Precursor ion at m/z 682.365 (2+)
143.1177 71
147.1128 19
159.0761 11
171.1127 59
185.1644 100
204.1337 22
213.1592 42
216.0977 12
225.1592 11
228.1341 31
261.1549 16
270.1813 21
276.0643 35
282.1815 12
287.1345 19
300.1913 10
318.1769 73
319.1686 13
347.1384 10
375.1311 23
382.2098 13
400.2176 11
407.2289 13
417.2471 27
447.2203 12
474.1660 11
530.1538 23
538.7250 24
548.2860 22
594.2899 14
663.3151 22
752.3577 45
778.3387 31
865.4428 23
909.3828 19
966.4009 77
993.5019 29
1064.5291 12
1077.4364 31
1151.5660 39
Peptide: LVSAGAIASFQDGK
How sure: 99%
Modifications: none
Monoisotopic mass: 1362.7143 Da
Matched intensity: 39%
Bonds covered: 9 of 13
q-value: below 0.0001
Neutral mass: 1362.715 Da
Order not fixed by the main ion series: L1-V2, G5-A6, A8-S9, Q11-D12
Marked peaks:
ion	m/z
y1+	147.1128
y2+	204.1337
y4+	447.2203
y5+	594.2899
y7+	752.3577
y8+	865.4428
y10+	993.5019
y11+	1064.5291
y12+	1151.5660
b2+	213.1592
b3+	300.1913
y6-H2O+	663.3151
b3-H2O+	282.1815
a2+	185.1644
int SAG	216.0977
int SAGA	287.1345

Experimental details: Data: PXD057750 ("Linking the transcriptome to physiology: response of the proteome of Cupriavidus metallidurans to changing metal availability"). The sample was taken from Cupriavidus metallidurans CH34. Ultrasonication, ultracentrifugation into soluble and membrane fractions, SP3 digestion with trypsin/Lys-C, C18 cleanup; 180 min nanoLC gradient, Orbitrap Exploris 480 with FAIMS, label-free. Digestion: trypsin. Instrument = Orbitrap Exploris 480; fragmentation = HCD.